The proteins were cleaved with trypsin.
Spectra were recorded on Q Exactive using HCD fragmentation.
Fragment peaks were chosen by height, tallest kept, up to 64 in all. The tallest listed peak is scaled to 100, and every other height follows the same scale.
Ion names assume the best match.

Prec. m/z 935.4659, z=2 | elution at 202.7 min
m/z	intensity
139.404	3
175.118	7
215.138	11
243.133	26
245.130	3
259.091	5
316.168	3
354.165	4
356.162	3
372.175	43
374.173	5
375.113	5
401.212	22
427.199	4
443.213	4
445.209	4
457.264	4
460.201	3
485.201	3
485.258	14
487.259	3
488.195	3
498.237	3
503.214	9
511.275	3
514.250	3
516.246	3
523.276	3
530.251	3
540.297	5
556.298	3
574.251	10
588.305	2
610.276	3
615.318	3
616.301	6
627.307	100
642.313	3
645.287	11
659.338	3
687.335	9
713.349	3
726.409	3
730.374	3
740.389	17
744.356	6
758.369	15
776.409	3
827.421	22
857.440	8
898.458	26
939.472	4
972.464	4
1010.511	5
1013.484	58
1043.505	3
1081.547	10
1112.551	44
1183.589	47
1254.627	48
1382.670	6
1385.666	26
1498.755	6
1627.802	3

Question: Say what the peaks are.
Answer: 175.12 -> y1 +R, 401.21 -> y3 +PE, 530.25 -> y4 +E, 627.31 -> y5 +P, 740.39 -> y6 +I, 827.42 -> y7 +S, 898.46 -> y8 +A, 1013.48 -> y9 +D, 1112.55 -> y10 +V, 1183.59 -> y11 +A, 1254.63 -> y12 +A, 1385.67 -> y13 +M, 1498.76 -> y14 +L, 1627.80 -> y15 +E, 243.13 -> b2 +IE, 372.18 -> b3 +E, 485.26 -> b4 +L, 616.30 -> b5 +M, 687.34 -> b6 +A, 758.37 -> b7 +A, 857.44 -> b8 +V, 972.46 -> b9 +D, 1043.51 -> b10 +A, 610.28 -> y5-NH3, 498.24 -> y9-H2O^2, 354.17 -> b3-H2O, 215.14 -> a2, 457.26 -> a4, 588.31 -> a5, 659.34 -> a6, 730.37 -> a7, 245.13 -> internal-LM, 259.09 -> internal-EE, 316.17 -> internal-LMA, 356.16 -> internal-ELM-H2O, 374.17 -> internal-ELM, 445.21 -> internal-ELMA, 503.21 -> internal-EELM

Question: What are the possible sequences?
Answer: IEELMAAVDASIPEPER, 0.99

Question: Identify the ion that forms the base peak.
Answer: The peak at m/z 627.307 comes from y5, that is, the last 5 residues (PEPER), charge 1+.

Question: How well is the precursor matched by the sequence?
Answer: Expected m/z 935.4668; deviation -0.9 ppm.

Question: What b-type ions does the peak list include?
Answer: b2, b3, b4, b5, b6, b7, b8, b9 and b10.

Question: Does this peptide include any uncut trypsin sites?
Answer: No missed cleavages.